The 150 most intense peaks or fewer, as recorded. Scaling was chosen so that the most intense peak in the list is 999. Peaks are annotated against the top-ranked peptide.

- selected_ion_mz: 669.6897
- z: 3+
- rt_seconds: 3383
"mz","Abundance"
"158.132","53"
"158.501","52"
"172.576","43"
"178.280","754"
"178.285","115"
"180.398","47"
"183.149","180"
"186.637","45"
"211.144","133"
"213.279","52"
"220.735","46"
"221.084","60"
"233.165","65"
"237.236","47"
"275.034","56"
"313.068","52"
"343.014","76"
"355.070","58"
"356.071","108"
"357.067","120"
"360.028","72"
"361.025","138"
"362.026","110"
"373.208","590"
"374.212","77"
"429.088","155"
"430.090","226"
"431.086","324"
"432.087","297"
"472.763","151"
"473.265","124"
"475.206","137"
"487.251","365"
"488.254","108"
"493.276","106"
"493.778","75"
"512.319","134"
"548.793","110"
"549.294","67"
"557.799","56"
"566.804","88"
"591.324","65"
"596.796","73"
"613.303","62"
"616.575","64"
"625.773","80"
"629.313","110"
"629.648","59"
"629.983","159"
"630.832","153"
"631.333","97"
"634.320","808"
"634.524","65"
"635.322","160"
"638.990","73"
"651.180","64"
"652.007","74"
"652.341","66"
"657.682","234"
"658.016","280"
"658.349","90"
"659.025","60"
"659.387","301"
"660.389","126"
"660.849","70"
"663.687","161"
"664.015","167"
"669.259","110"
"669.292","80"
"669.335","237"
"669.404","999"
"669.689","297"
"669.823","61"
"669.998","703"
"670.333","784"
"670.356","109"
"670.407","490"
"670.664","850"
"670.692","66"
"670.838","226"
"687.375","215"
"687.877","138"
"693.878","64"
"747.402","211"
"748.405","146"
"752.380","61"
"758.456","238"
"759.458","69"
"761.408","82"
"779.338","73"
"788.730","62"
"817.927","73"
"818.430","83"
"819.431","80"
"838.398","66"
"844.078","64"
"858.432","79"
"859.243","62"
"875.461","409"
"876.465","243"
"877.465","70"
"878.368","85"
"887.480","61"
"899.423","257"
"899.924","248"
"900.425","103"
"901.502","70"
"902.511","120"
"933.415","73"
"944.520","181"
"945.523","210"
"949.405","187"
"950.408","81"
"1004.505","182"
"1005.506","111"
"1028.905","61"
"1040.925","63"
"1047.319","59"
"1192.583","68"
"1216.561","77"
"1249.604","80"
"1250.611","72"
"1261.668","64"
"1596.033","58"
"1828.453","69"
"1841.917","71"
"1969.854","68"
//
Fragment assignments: 373.208 (y3), 487.251 (y4), 634.320 (y5), 747.402 (y6), 875.461 (y7), 1004.505 (y8), 1192.583 (y10), 596.796 (y10(2+)), 1249.604 (y11), 512.319 (b5), 659.387 (b6), 758.456 (b7), 902.511 (b9), 566.804 (b11(2+)), 630.832 (b12(2+)), 687.375 (b13(2+)), 817.927 (b15(2+)), 858.432 (y7-NH3), 493.276 (b10-H2O(2+)), 557.799 (b11-H2O(2+)), 663.687 (precursor-H2O(3+)), 669.689 (precursor(3+)), 374.212 (y3 iso1), 488.254 (y4 iso1), 493.778 (b10-H2O(2+) iso1), 631.333 (b12(2+) iso1), 635.322 (y5 iso1), 660.389 (b6 iso1), 664.015 (precursor-H2O(3+) iso1), 687.877 (b13(2+) iso1), 748.405 (y6 iso1), 759.458 (b7 iso1), 818.430 (b15(2+) iso1), 876.465 (y7 iso1), 877.465 (y7 iso2), 1005.506 (y8 iso1), 1250.611 (y11 iso1)
Suggested sequence: KNGVLFVGSTEQIFNPEK
Estimated probability: 99%
Modified residues: none; Calculated monoisotopic mass: 2006.0473 Da

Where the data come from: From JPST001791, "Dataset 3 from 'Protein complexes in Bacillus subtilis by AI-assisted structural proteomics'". The sample was sourced from Bacillus subtilis subsp. subtilis str. 168. Cleaved with trypsin. Measured on Orbitrap Fusion Lumos.